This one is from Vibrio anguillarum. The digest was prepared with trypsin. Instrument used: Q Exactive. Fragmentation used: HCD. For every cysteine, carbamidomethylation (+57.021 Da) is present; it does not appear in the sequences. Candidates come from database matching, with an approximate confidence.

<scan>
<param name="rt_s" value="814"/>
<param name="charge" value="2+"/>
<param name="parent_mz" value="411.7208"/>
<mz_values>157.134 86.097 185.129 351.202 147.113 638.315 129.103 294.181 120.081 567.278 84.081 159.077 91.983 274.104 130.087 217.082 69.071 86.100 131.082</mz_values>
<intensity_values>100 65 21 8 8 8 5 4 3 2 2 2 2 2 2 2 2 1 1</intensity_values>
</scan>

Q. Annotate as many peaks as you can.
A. 147.11 y1, 294.18 y2, 351.20 y3, 567.28 y5, 638.32 y6, 185.13 b2, 129.10 y1-H2O, 130.09 y1-NH3, 157.13 a2, 131.08 internal AS-CO, 159.08 internal AS, 217.08 internal SE, 274.10 internal SEG, 84.08 immonium K-NH3, 86.10 immonium L/I, 120.08 immonium F

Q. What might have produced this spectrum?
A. AIASEGFK
Confidence in the match: 0.99

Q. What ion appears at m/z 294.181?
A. It is y2 at m/z 294.181: the last 2 residues (FK), charge 1+.

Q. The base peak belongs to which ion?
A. That peak, m/z 157.134, is a2: the first 2 residues (AI), charge 1+, minus CO.

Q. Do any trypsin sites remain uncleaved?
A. None present.